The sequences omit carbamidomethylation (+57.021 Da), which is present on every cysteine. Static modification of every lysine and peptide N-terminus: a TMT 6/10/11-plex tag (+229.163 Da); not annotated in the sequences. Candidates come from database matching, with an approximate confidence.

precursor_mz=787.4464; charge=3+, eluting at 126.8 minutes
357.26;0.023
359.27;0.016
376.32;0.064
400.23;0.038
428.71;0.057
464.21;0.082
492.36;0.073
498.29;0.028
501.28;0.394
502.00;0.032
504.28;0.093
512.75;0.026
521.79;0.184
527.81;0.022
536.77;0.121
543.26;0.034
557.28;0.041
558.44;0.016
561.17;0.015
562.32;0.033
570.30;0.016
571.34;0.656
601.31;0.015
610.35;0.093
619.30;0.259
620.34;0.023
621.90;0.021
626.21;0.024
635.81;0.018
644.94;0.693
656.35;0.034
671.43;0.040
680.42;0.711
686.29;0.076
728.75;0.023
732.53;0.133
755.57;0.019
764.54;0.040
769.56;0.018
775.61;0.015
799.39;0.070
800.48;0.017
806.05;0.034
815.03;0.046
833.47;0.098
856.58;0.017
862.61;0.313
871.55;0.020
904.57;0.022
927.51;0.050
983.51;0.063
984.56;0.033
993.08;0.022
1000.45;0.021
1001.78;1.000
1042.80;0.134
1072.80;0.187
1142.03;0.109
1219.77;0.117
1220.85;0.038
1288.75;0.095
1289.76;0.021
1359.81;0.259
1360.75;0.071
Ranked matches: {"ALGSQIGADVFAPATIDQK": "near certain, 99%"}
Mods: only the fixed ones; Molecular formula: C100[13C]8H176N24[15N]2O32; Calculated monoisotopic mass: 2359.3153 Da; Precursor mass error: +0.9 ppm; Bonds covered: 14 of 18; Order not shown by the fragments: A1-Q5
Peak assignments:
376.32  y1
501.28  y7++
504.28  y2
521.79  b9++
536.77  y8++
571.34  b10++
610.35  y9++
619.30  y3
620.34  y3 iso1
644.94  b11++
671.43  b12-H2O++
680.42  b12++
686.29  b5
732.53  y4
764.54  b14++
799.39  b6
800.48  b6 iso1
806.05  b15-H2O++
815.03  b15++
833.47  y5
856.58  b7
862.61  b16-H2O++
871.55  b16++
904.57  y6
927.51  b8
993.08  b18++
1001.78  y7
1042.80  b9
1072.80  y8
1219.77  y9
1220.85  y9 iso1
1288.75  b11
1289.76  b11 iso1
1359.81  b12
1360.75  b12 iso1

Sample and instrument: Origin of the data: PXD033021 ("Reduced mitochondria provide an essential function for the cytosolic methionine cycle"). Species: Paratrimastix pyriformis. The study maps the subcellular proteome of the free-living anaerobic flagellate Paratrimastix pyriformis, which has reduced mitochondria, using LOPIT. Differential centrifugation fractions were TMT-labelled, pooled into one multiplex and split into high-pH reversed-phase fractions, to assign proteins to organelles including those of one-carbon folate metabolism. Sample conditions: material: cells; tmt channels: differential centrifugation subcellular fractions (LOPIT). The enzyme used for digestion was trypsin. Data were collected with CID fragmentation on Orbitrap Fusion. Fragment tolerance: 0.5 m/z.